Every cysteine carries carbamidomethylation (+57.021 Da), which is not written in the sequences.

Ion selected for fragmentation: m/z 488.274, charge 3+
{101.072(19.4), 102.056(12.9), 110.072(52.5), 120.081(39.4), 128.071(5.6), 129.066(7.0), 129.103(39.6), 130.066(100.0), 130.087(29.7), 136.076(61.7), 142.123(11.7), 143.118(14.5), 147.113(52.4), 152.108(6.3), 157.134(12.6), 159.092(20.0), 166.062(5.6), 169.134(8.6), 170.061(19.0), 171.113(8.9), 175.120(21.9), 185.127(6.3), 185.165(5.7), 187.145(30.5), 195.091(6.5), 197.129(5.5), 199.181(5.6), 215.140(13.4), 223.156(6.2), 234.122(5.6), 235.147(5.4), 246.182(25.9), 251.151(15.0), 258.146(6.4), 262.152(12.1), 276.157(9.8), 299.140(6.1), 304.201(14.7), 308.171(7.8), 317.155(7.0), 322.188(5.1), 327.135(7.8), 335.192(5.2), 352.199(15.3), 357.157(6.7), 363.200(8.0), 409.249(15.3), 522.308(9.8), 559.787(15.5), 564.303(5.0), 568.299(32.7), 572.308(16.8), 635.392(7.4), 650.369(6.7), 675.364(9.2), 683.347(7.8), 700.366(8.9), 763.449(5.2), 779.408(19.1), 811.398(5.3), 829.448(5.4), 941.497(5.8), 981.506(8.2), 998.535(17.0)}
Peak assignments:
* 147.113 = y1
* 246.182 = y2
* 409.249 = y3
* 572.308 = y4
* 700.366 = y5
* 941.497 = y7
* 998.535 = y8
* 568.299 = y9++
* 675.364 = y11++
* 215.140 = b2
* 522.308 = b5
* 635.392 = b6
* 763.449 = b7
* 129.103 = y1-H2O
* 130.087 = y1-NH3
* 683.347 = y5-NH3
* 811.398 = y6-NH3
* 981.506 = y8-NH3
* 559.787 = y9-NH3++
* 197.129 = b2-H2O
* 187.145 = a2
* 143.118 = GL-CO internal
* 171.113 = GL internal
* 223.156 = LH-CO internal
* 251.151 = LH internal
* 299.140 = YY-CO internal
* 308.171 = LHG internal
* 327.135 = YY internal
* 352.199 = TLH internal
* 101.072 = Imm-Q
* 110.072 = Imm-H
* 136.076 = Imm-Y
Matches:
#1 LTLHGLQQYYVK - 0.99
Elemental formula: C69H107N17O18 | Theoretical neutral mass: 1461.7980 Da | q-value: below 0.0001 | Stretches of unproven order: none

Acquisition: Organism of origin: Homo sapiens. The digesting enzyme was trypsin. Which fragmentation method? HCD.